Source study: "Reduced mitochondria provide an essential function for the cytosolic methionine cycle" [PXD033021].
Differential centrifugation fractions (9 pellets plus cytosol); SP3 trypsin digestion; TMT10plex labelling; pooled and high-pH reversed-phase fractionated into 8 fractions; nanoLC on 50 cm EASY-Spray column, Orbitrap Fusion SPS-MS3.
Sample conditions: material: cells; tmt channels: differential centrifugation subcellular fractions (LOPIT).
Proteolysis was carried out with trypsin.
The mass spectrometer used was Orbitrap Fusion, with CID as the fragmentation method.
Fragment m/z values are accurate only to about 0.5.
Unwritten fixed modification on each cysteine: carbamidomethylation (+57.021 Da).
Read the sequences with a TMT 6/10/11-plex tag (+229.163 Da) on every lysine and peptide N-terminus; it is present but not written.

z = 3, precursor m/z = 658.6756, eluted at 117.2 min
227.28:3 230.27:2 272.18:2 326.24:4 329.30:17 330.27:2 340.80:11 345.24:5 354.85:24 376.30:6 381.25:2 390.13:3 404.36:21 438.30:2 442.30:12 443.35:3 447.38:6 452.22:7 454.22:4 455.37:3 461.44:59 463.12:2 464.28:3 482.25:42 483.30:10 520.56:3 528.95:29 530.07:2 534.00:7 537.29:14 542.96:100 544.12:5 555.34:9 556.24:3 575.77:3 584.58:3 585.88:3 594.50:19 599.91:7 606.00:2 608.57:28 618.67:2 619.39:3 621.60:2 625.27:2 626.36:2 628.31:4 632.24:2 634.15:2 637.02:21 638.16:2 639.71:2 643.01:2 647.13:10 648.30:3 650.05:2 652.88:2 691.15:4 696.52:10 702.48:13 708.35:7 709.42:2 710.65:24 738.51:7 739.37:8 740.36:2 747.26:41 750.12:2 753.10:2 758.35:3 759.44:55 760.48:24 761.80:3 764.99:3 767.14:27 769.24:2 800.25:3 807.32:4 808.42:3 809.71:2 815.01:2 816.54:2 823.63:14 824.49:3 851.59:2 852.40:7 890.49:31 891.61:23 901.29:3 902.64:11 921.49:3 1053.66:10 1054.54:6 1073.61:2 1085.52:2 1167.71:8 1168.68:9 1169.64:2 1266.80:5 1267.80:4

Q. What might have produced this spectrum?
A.
* DHPEVNYMGFLIGPR - high

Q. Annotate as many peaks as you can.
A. {"272.18": "y2", "329.30": "y3", "345.24": "b1", "354.85": "b4^2", "404.36": "b5^2", "442.30": "y4", "443.35": "y4 13C", "461.44": "b6^2", "464.28": "b2-H2O", "482.25": "b2", "483.30": "b2 13C", "537.29": "y5-H2O", "542.96": "b7^2", "555.34": "y5", "556.24": "y5 13C", "608.57": "b8^2", "637.02": "b9^2", "702.48": "y6", "708.35": "b4", "709.42": "b4 13C", "710.65": "b10^2", "747.26": "y13^2", "759.44": "y7", "760.48": "y7 13C", "767.14": "b11^2", "823.63": "b12^2", "890.49": "y8", "921.49": "b6", "1053.66": "y9", "1054.54": "y9 13C", "1167.71": "y10", "1266.80": "y11", "1267.80": "y11 13C"}

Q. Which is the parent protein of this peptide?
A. Branchpoint-bridging protein (PAPYR_5685, A0ABQ8UJA9), residues 155 to 169.